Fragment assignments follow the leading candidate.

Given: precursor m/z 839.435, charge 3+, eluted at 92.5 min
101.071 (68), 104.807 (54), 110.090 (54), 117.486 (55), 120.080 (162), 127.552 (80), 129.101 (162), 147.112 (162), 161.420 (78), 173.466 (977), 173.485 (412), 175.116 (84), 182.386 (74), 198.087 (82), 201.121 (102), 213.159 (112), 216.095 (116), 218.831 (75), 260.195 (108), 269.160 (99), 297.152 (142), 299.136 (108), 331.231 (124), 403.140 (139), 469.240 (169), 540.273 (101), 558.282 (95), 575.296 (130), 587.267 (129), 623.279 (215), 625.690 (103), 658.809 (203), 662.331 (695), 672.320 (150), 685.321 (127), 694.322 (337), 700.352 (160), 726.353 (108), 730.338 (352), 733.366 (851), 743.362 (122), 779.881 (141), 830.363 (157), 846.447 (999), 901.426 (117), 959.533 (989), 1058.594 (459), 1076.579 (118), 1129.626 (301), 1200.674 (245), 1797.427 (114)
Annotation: 129.101 (y(1)-H2O); 147.112 (y(1)); 198.087 (b(3)-H2O); 201.121 (internal TV); 213.159 (internal VI); 216.095 (b(3)); 260.195 (y(2)); 297.152 (b(4)-H2O); 331.231 (y(3)); 403.140 (internal ASED); 469.240 (b(6)-H2O); 540.273 (b(7)-H2O); 558.282 (b(7)); 575.296 (y(5)); 662.331 (y(6)); 672.320 (b(8)); 733.366 (y(7)); 743.362 (b(9)); 846.447 (y(8)); 959.533 (y(9)); 1058.594 (y(10)); 1129.626 (y(11)); 1200.674 (y(12))
Candidate: GGTVTAANASGVSDGAAAVIIASEDALK
Estimated probability: 0.99
Molecular formula: C105H178N30O41; Share of listed intensity explained: 58%; Cleavages seen: 15 of 27; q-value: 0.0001; Precursor neutral mass: 2515.283 Da; Order taken from the database: G1-T3, V4-A7, S10-A16, E24-D25

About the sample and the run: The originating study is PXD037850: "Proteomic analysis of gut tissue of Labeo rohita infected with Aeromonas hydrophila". The biological source of the sample is Labeo rohita. Experimental condition: material: intestine tissue; treatment: vehicle (PBS injection); time: 48 hours post infection. Proteins were cut into peptides with trypsin. Fragment spectra were generated by HCD and measured on Orbitrap Fusion.